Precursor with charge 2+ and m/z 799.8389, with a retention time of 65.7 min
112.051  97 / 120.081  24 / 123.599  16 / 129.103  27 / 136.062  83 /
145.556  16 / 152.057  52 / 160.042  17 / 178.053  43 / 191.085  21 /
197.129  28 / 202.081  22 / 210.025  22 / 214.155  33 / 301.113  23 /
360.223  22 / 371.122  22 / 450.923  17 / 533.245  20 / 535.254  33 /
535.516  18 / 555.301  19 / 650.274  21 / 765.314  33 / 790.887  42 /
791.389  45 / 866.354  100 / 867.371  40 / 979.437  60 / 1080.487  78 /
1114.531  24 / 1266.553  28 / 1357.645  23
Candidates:
- MSNGETLTDDEQMK (0.99)
Modifications: none
Formula: C62H103N17O28S2
Monoisotopic mass: 1597.6600 Da
Precursor mass error: +2.0 ppm
Intensity explained: 36%
Bonds covered: 7 of 13
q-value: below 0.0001
Source protein: FMN-dependent NADH:quinone oxidoreductase (azoR, Q932K5)
Protein positions: 63-76
Taxon: Staphylococcus aureus
Measured neutral mass: 1597.663 Da
Order not fixed by the main ion series: M1-N3, G4-E5, E11-K14
Assignments:
535.254 y(4)
650.274 y(5)
765.314 y(6)
866.354 y(7)
979.437 y(8)
1080.487 y(9)
1266.553 y(11)
129.103 y(1)-H2O
191.085 a(2)
301.113 internal-NGE

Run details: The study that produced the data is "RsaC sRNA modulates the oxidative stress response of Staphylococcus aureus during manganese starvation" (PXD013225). The material is from Staphylococcus aureus. Cytoplasmic protein extracts from cells grown 6 h, trypsin digestion, label-free spectral count nanoLC-MS/MS (TripleTOF 5600 or Q Exactive), in triplicate. Sample details: material: cytoplasmic proteins; method: label-free nanoLC-MS/MS. For digestion, trypsin was used.